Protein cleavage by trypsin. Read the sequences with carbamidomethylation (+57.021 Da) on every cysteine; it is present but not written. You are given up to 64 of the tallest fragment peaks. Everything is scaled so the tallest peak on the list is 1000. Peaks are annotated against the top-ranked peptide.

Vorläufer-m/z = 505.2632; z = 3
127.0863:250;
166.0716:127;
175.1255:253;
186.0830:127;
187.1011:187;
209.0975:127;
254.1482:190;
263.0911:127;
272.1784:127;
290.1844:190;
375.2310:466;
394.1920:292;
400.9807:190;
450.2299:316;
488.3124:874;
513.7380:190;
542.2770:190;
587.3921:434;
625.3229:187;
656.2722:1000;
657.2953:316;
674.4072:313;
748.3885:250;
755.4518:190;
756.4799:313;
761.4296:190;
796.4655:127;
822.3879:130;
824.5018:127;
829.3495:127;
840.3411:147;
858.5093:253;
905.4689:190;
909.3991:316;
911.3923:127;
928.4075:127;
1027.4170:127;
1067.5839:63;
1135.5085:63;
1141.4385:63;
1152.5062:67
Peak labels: y(3) = 375.2310 | y(4) = 488.3124 | y(5) = 587.3921 | y(6) = 674.4072 | y(7) = 761.4296 | y(8) = 858.5093 | b(2) = 209.0975 | b(6) = 656.2722 | b(8) = 840.3411 | b(10) 2+ = 513.7380 | b(9)-H2O = 909.3991
Interpretation: AHNAFDPSSVLLSR, probability 0.90
Modified residues: none
Molecular formula: C66H104N20O21
Monoisotopic mass: 1512.7685 Da
Error: -0.5 ppm
Backbone bonds with an ion: 7 of 13
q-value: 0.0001
Order not fixed by the main ion series: A1-H2, N3-D6, L12-R14